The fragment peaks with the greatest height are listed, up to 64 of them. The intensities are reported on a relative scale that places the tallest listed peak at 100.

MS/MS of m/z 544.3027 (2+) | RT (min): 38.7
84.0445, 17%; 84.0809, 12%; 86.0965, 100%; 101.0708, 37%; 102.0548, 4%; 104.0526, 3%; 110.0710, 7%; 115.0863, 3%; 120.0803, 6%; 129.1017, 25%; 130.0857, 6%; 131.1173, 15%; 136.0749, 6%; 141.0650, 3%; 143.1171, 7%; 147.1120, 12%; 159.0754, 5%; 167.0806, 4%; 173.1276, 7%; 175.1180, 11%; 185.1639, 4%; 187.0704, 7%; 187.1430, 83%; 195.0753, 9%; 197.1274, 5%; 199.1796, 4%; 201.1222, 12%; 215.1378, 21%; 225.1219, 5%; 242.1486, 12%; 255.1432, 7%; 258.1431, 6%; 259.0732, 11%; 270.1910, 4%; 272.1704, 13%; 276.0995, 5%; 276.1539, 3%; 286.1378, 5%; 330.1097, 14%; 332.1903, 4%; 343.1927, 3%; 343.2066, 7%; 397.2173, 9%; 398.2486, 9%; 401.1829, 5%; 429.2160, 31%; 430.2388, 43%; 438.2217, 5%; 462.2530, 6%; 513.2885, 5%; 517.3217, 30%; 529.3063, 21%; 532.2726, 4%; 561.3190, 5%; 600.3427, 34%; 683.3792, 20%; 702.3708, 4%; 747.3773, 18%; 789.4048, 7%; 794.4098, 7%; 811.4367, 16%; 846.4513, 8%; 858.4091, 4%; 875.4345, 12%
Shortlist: {"LQDAVVSVEK": "99%"}
Mods: none
Formula: C47H82N12O17
Calculated mass: 1086.5921 Da
Mass error: -1.1 ppm
Backbone bonds with an ion: 5 of 9
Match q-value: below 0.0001
Protein match: CD74 molecule, major histocompatibility complex, class II invariant chain a (cd74a, A0A671WL77)
Labelled peaks: imm(E-H2O) = 84.04, imm(K-NH3) = 84.08, imm(L/I) = 86.10, imm(Q) = 101.07, imm(E) = 102.05, y1-H2O = 129.10, y1-NH3 = 130.09, y1 = 147.11, b2-NH3 = 225.12, b2 = 242.15, y2-H2O = 258.14, y2 = 276.15, y4 = 462.25, y5 = 561.32, y8 = 846.45
Probably mixed in: TLQM(ox)AVSAPR (2+, m/z 545.29): y1 = 175.12, b2 = 215.14, y2 = 272.17, b3 = 343.19, y3 = 343.21, y4 = 430.24, y5 = 529.31, y6 = 600.34, y7 = 747.38, y8 = 875.43

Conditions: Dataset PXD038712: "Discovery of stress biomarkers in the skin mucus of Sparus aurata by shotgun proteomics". The sample derives from Sparus aurata. The protease here was trypsin. These spectra were measured on Q Exactive.